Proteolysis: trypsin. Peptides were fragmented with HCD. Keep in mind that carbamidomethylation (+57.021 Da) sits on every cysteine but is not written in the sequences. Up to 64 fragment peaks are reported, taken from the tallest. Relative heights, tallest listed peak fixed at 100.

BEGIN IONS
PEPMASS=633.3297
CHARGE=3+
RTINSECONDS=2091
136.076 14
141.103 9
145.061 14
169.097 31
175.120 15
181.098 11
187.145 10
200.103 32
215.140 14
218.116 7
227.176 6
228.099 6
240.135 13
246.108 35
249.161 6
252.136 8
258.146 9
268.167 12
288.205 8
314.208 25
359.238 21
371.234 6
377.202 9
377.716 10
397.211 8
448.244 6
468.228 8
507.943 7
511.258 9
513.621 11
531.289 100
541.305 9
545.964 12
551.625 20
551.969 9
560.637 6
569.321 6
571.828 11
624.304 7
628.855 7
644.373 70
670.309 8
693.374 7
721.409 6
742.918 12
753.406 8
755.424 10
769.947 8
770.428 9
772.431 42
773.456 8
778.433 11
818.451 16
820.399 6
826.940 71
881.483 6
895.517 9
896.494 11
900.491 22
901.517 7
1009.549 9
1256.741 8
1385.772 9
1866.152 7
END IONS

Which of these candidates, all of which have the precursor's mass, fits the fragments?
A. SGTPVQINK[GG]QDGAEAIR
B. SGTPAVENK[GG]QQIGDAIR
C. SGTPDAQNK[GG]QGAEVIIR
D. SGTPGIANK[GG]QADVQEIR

Choose B, SGTPAVENK[GG]QQIGDAIR.

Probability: 99%
Identified fragments: 141.103 int. PA-CO, 145.061 b2+, 169.097 int. PA, 175.120 y1+, 218.116 a3+, 228.099 b3-H2O+, 246.108 b3+, 268.167 int. PAV, 288.205 y2+, 359.238 y3+, 377.716 y7-H2O++, 397.211 int. PAVE, 511.258 int. PAVEN, 531.289 y5+, 551.625 y14+++, 551.969 y14+++ isotope, 571.828 y9++, 624.304 b7-H2O+, 628.855 y10++, 644.373 y6+, 693.374 y11++, 755.424 y7-NH3+, 772.431 y7+, 778.433 y13++, 826.940 y14++, 900.491 y8+